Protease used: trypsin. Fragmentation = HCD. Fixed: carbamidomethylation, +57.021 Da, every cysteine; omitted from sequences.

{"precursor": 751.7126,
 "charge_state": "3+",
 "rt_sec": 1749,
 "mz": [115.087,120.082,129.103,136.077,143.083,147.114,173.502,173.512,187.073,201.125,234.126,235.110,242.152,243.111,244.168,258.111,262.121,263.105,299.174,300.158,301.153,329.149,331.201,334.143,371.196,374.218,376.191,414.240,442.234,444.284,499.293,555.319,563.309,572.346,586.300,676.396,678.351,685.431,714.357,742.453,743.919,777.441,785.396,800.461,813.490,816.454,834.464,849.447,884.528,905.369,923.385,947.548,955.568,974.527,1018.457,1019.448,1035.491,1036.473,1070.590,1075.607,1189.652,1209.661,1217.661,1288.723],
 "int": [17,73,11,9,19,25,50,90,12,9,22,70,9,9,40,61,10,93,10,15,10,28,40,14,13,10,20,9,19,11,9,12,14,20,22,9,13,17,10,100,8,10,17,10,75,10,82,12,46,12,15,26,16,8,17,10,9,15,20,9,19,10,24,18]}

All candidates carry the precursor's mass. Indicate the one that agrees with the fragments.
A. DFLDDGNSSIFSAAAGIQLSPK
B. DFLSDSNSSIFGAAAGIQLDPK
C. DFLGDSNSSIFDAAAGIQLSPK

C, peptide DFLGDSNSSIFDAAAGIQLSPK. Matches (b and y ions) = 13 for A, 4 for B and 16 for C.

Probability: 0.99
Annotation: 742.453 = y7, 263.105 = b2, 813.490 = y8, 120.082 = imm F, 235.110 = a2, 258.111 = DAA internal, 884.528 = y9, 244.168 = y2, 331.201 = y3, 329.149 = DAAA internal, 147.114 = y1, 1217.661 = y12, 572.346 = y5, 376.191 = b3, 1070.590 = y11, 143.083 = AA internal, 685.431 = y6, 1018.457 = b10-H2O, 115.087 = AA-CO internal, 955.568 = y10, 1036.473 = b10, 923.385 = b9, 334.143 = FDA internal, 905.369 = b9-H2O, 187.073 = DA internal, 555.319 = y5-NH3, 444.284 = y4, 129.103 = y1-H2O, 299.174 = GIQ internal, 1019.448 = b10-NH3, 201.125 = SI internal, 242.152 = IQ internal